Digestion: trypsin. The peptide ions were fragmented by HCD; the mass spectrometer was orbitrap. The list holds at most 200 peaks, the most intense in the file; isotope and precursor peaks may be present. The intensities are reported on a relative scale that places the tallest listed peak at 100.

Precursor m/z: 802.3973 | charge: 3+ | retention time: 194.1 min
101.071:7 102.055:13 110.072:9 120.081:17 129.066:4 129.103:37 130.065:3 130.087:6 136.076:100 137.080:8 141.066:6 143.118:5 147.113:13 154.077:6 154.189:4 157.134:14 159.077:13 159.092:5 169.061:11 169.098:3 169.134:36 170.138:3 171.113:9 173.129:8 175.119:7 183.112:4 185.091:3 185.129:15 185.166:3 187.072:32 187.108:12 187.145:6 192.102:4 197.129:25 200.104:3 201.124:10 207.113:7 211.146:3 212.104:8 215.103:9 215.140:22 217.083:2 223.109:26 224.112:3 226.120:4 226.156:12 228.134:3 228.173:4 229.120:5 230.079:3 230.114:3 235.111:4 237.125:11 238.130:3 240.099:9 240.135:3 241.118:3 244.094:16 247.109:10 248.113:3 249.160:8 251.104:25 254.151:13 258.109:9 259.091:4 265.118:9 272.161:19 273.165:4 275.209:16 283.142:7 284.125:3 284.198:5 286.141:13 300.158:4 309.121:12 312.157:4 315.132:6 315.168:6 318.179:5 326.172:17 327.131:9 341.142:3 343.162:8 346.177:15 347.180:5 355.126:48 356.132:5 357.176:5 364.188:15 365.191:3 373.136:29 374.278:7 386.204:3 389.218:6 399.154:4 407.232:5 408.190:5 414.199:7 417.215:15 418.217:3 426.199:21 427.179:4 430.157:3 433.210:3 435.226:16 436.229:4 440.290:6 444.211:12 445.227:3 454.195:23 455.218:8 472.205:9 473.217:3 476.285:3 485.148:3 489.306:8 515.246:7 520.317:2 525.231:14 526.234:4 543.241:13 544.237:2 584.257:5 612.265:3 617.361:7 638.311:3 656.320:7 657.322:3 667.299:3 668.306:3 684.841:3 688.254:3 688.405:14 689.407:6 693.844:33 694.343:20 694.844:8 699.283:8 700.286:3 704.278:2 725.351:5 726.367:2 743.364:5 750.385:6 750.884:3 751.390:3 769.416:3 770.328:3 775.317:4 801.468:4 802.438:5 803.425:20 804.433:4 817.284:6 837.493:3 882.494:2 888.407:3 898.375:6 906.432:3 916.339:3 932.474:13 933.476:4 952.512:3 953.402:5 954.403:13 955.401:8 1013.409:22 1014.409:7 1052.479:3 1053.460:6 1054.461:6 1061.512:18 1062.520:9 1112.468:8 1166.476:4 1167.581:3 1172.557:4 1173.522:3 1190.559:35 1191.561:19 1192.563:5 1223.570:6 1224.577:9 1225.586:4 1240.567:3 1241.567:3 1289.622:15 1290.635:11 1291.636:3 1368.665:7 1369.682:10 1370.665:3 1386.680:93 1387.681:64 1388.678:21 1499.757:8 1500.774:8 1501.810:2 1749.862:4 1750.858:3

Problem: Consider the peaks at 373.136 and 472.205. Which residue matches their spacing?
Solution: Here the gap is 99.069, a match for valine (V) with its residue mass of 99.068.

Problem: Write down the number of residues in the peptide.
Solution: Length: 22 residues.

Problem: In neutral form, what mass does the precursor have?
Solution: Take the m/z, subtract 1.00728, multiply what remains by 3, and you get 2404.170 Da.

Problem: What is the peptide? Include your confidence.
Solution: EGADVAISYLPVEEEDAQDVKK
Conf.: 0.99

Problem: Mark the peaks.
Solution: 101.071 = imm Q | 102.055 = a1 | 129.066 = int(GA) | 129.103 = y1-H2O | 130.087 = y1-NH3 | 136.076 = imm Y | 137.080 = imm Y+i | 143.118 = int(VA-CO) | 147.113 = y1 | 157.134 = int(AI-CO) | 159.077 = a2 | 169.061 = b2-H2O | 169.134 = int(PV-CO) | 170.138 = int(PV-CO)+i | 171.113 = int(VA) | 173.129 = int(IS-CO) | 183.112 = int(IS-H2O) | 185.129 = int(AI) | 187.072 = b2 | 187.108 = int(DV-CO) | 197.129 = int(PV) | 200.104 = int(AQ) | 201.124 = int(IS) | 211.146 = int(LP) | 215.103 = int(DV) | 223.109 = int(SY-CO) | 224.112 = int(SY-CO)+i | 228.173 = int(VK) | 229.120 = int(VE) | 230.114 = a3 | 240.099 = b3-H2O | 244.094 = int(QD) | 251.104 = int(SY) | 254.151 = int(AIS-H2O) | 258.109 = b3 | 259.091 = int(EE) | 272.161 = int(AIS) | 273.165 = int(AIS)+i | 275.209 = y2 | 284.198 = int(VAI) | 286.141 = int(ADV) | 315.132 = int(DAQ) | 326.172 = int(PVE) | 343.162 = int(QDV) | 346.177 = int(ISY-H2O) | 347.180 = int(ISY-H2O)+i | 355.126 = b4-H2O | 356.132 = b4-H2O+i | 357.176 = int(ADVA) | 364.188 = int(ISY) | 365.191 = int(ISY)+i | 373.136 = b4 | 374.278 = y3 | 414.199 = int(AQDV) | 430.157 = int(DAQD) | 435.226 = int(AISY) | 436.229 = int(AISY)+i | 444.211 = a5 | 454.195 = b5-H2O | 455.218 = int(PVEE) | 472.205 = b5 | 489.306 = y4 | 515.246 = a6 | 525.231 = b6-H2O | 526.234 = b6-H2O+i | 543.241 = b6 | 584.257 = int(PVEEE) | 617.361 = y5 | 638.311 = b7-H2O | 656.320 = b7 | 657.322 = b7+i | 684.841 = y12-H2O(2+) | 688.405 = y6 | 689.407 = y6+i | 693.844 = y12(2+) | 694.343 = y12(2+)+i | 694.844 = y12(2+)+2i | 699.283 = int(PVEEED) | 700.286 = int(PVEEED)+i | 725.351 = b8-H2O | 743.364 = b8 | 750.385 = y13(2+) | 750.884 = y13(2+)+i | 751.390 = y13(2+)+2i | 888.407 = b9-H2O | 906.432 = b9 | 932.474 = y8 | 933.476 = y8+i | 1061.512 = y9 | 1062.520 = y9+i | 1172.557 = y10-H2O | 1173.522 = y10-NH3 | 1190.559 = y10 | 1191.561 = y10+i | 1192.563 = y10+2i | 1289.622 = y11 | 1290.635 = y11+i | 1291.636 = y11+2i | 1368.665 = y12-H2O | 1386.680 = y12 | 1387.681 = y12+i | 1388.678 = y12+2i | 1499.757 = y13 | 1749.862 = y15 | 1750.858 = y15+i

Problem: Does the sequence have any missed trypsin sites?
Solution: Missed cleavage count: 1; located after K21.